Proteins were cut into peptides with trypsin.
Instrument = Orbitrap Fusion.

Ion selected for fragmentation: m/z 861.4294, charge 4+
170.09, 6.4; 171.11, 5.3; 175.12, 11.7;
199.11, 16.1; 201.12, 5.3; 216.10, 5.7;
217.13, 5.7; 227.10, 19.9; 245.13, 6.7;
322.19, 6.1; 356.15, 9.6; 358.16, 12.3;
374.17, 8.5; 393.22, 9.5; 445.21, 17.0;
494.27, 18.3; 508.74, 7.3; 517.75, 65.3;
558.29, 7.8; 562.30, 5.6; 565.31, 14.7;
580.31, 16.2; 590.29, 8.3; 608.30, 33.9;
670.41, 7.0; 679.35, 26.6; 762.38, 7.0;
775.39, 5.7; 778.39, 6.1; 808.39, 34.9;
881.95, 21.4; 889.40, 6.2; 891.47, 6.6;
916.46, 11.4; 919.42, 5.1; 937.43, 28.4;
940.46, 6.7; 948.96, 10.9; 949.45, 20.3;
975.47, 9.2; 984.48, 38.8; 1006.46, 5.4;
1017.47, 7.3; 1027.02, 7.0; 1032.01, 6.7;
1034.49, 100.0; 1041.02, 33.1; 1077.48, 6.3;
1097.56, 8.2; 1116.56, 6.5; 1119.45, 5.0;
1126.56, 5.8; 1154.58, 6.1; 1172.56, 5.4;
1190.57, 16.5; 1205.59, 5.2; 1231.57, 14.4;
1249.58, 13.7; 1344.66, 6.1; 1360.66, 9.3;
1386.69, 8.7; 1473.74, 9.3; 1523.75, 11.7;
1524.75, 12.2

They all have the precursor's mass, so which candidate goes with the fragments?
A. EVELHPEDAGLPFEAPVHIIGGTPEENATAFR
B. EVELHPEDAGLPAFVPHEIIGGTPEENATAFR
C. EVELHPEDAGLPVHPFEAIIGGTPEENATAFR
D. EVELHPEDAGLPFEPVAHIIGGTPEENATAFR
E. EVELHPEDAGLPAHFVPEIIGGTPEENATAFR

EVELHPEDAGLPVHPFEAIIGGTPEENATAFR, listed as C.

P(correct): 99%
Interpreted peaks: 171.11 (int. GL), 175.12 (y1), 199.11 (int. TP), 201.12 (a2), 216.10 (int. GGT), 217.13 (int. PF-CO), 227.10 (int. PE), 245.13 (int. PF), 322.19 (y2), 356.15 (int. PEE), 358.16 (b3), 374.17 (int. PFE), 393.22 (y3), 445.21 (int. PFEA), 494.27 (y4), 508.74 (y9-H2O++), 517.75 (y9++), 558.29 (int. PFEAI), 565.31 (y5), 580.31 (a5), 590.29 (b5-H2O), 608.30 (b5), 679.35 (y6), 762.38 (b14++), 808.39 (y7), 919.42 (y8-H2O), 937.43 (y8), 948.96 (b17++), 975.47 (b18-H2O++), 984.48 (b18++), 1017.47 (y9-NH3), 1032.01 (b19-H2O++), 1034.49 (y9), 1041.02 (b19++), 1077.48 (b10), 1097.56 (b20++), 1154.58 (b22++), 1172.56 (b11-H2O), 1190.57 (b11), 1231.57 (y12-H2O), 1249.58 (y12), 1344.66 (y13-H2O), 1360.66 (y26-H2O++), 1386.69 (b13), 1523.75 (b14), 1524.75 (b14 isotope)